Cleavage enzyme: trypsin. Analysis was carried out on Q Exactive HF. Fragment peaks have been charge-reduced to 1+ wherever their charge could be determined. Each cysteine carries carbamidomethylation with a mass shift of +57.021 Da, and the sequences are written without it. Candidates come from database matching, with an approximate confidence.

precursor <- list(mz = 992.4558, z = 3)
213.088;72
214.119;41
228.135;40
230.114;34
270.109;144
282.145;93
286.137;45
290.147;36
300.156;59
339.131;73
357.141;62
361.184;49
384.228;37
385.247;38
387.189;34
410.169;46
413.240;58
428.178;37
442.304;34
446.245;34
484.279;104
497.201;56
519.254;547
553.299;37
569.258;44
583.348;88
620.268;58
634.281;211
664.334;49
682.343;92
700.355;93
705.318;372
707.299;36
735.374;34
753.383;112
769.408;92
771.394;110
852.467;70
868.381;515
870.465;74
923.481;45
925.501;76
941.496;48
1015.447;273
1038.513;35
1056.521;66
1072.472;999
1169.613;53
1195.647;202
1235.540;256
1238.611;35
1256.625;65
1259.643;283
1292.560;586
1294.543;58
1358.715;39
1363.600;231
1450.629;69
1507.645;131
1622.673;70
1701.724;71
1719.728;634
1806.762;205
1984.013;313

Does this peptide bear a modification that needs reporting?
No, none.

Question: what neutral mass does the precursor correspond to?
2974.346 Da, where the mass equals 3 times (m/z − 1.00728).

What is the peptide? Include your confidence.
GTEPTTLAVADISPDGSAGYGFYADGTADR
Confidence in the match: 0.99

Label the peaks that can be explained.
| m/z | ion |
|---|---|
| 290.147 | y2+ |
| 361.184 | y3+ |
| 519.254 | y5+ |
| 634.281 | y6+ |
| 705.318 | y7+ |
| 868.381 | y8+ |
| 1015.447 | y9+ |
| 1072.472 | y10+ |
| 1235.540 | y11+ |
| 1292.560 | y12+ |
| 1363.600 | y13+ |
| 1450.629 | y14+ |
| 1507.645 | y15+ |
| 1622.673 | y16+ |
| 1719.728 | y17+ |
| 1806.762 | y18+ |
| 700.355 | b7+ |
| 771.394 | b8+ |
| 870.465 | b9+ |
| 941.496 | b10+ |
| 1056.521 | b11+ |
| 1169.613 | b12+ |
| 1701.724 | y17-H2O+ |
| 270.109 | b3-H2O+ |
| 569.258 | b6-H2O+ |
| 682.343 | b7-H2O+ |
| 753.383 | b8-H2O+ |
| 923.481 | b10-H2O+ |
| 1038.513 | b11-H2O+ |
| 213.088 | internal-PD |
| 230.114 | internal-GTA |
| 282.145 | internal-PTT-H2O |
| 300.156 | internal-PTT |
| 357.141 | internal-SPDG |
| 385.247 | internal-TLAV |
| 387.189 | internal-ADIS |
| 413.240 | internal-PTTL |
| 428.178 | internal-PDGSA |
| 484.279 | internal-PTTLA |
| 497.201 | internal-FYAD |
| 583.348 | internal-PTTLAV |

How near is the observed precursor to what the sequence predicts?
Against the calculated m/z of 992.4562, the error is -0.4 ppm.

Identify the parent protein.
2-dehydro-3-deoxygluconokinase (kdgK4, A0ABY3ZB61), residues 82 to 111.